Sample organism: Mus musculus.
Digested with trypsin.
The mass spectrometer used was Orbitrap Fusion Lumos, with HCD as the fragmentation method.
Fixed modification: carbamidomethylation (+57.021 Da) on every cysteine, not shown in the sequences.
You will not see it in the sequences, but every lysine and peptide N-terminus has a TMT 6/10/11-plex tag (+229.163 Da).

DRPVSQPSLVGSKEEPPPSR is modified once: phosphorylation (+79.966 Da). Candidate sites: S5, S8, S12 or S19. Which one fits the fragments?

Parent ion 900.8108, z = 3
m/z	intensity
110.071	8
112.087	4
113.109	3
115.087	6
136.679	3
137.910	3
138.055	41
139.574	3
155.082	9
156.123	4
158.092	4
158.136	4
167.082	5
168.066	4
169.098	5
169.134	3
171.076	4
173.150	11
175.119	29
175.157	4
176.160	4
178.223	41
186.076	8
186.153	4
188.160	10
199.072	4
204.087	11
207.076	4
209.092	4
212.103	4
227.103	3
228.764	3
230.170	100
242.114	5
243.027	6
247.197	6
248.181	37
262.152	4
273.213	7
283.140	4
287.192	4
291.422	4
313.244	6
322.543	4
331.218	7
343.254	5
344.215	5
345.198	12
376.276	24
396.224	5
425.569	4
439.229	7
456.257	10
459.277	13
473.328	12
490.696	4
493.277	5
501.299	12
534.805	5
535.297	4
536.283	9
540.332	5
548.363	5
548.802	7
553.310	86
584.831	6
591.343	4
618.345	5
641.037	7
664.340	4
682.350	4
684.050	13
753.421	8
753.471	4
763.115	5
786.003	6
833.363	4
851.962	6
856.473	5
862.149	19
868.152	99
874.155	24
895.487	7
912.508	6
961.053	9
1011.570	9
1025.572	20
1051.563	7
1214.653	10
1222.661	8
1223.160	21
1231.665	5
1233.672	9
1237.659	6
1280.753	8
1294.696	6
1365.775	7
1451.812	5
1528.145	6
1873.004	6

The position is S12, as in DRPVSQPSLVGS(ph)KEEPPPSR. b8++ at 548.802 and b11+ at 1365.775 can be matched with the modification on S12, but not with it on S8. Modification at S12 explains b8++ at 548.802, b6+ at 912.508 and b11+ at 1365.775; modification at S5 does not. The assignment to S12 agrees with y4+ at 456.257, y5+ at 553.310 and y8++ at 584.831, while the assignment to S19 does not.

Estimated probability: 99%
Assigned peaks: imm. R-NH3 (112.087) | y1-NH3+ (158.092) | y1+ (175.119) | cleaved tag (230.170) | y2+ (262.152) | b1+ (345.198) | y4-NH3+ (439.229) | y4+ (456.257) | b2+ (501.299) | y5-H2O+ (535.297) | y5-NH3+ (536.283) | b8++ (548.802) | y5+ (553.310) | y8++ (584.831) | y6-H2O+ (664.340) | y6+ (682.350) | prec-H3PO4+++ (868.152) | b6-NH3+ (895.487) | b6+ (912.508) | b14-H3PO4++ (961.053) | b15-H3PO4++ (1025.572) | y10-H3PO4+ (1294.696) | b11+ (1365.775) | b13-NH3+ (1873.004)